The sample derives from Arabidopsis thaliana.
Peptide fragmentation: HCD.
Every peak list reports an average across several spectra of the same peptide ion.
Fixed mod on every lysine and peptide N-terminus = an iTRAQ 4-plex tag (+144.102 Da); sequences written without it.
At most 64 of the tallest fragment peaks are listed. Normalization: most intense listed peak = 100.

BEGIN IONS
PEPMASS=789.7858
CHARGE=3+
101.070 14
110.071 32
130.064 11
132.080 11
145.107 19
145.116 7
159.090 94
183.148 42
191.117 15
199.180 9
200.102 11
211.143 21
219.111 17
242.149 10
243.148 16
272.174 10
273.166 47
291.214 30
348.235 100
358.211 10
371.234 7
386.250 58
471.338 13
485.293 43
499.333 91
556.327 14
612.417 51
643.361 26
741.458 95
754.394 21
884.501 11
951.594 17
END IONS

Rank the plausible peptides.
QILIEPIFAQWIQSAHGK, firm, 99%

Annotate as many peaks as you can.
101.070	imm Q
110.071	imm H
145.107	cleaved tag
159.090	imm W
183.148	internal PI-CO
191.117	internal FA-CO
200.102	internal AQ
211.143	internal PI
219.111	internal FA
242.149	internal IQ
243.148	y3++
273.166	b1
291.214	y1
348.235	y2
358.211	internal PIF
386.250	b2
471.338	a3
485.293	y3
499.333	b3
556.327	y4
612.417	b4
643.361	y5
741.458	b5
754.394	y6-NH3
884.501	y7
951.594	b7

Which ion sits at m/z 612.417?
The peak at m/z 612.417 comes from b4, that is, the first 4 residues (QILI), charge 1+.

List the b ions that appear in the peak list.
b1, b2, b3, b4, b5 and b7.